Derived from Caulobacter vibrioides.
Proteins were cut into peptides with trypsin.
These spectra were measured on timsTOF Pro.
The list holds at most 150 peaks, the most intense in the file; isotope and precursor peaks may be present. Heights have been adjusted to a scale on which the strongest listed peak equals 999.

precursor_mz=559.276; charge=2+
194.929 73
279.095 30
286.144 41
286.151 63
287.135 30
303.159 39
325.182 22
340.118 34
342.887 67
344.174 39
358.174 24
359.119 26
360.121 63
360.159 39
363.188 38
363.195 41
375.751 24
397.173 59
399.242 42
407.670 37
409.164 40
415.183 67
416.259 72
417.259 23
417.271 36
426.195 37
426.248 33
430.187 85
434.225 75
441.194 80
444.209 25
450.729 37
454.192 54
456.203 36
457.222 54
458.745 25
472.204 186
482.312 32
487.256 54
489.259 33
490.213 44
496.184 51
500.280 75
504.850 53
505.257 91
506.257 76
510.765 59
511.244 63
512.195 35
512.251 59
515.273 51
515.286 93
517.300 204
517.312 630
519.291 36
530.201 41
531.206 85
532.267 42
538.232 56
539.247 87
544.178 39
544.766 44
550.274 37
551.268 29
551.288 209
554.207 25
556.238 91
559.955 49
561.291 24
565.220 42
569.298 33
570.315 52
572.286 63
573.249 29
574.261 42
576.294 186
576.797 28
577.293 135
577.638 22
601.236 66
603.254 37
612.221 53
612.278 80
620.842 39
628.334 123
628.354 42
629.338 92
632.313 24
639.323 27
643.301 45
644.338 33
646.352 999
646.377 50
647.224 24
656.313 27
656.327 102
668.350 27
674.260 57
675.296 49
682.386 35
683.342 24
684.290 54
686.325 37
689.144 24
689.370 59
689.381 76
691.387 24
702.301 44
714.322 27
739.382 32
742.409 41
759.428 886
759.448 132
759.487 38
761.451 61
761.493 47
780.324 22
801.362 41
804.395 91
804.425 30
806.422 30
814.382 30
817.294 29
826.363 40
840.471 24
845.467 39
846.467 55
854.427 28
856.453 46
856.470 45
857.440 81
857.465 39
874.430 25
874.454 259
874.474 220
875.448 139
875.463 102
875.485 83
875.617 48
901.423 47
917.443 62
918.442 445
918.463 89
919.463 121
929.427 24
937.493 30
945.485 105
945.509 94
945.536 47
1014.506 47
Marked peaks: 286.151 y2-NH3; 359.119 b4; 399.242 y3-NH3; 415.183 int(DADL); 416.259 y3; 417.259 y3 iso1; 444.209 a5; 454.192 b5-H2O; 472.204 b5; 500.280 y4-NH3; 517.312 y4; 550.274 precursor-H2O++; 573.249 a6; 601.236 b6; 628.334 y5-H2O; 629.338 y5-H2O iso1; 646.352 y5; 684.290 b7-H2O; 702.301 b7; 742.409 y6-NH3; 759.428 y6; 856.453 y7-H2O; 857.440 y7-NH3; 874.454 y7; 875.463 y7 iso1; 945.509 y8
Likeliest peptide: GDADLETLQR (secure, 99%)
PTMs: none; Monoisotopic mass: 1116.5411 Da; Bonds covered: 6 of 9; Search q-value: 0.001; Species: Caulobacter vibrioides; Measured neutral mass: 1116.537 Da; Order not fixed by the main ion series: G1-D2, L8-R10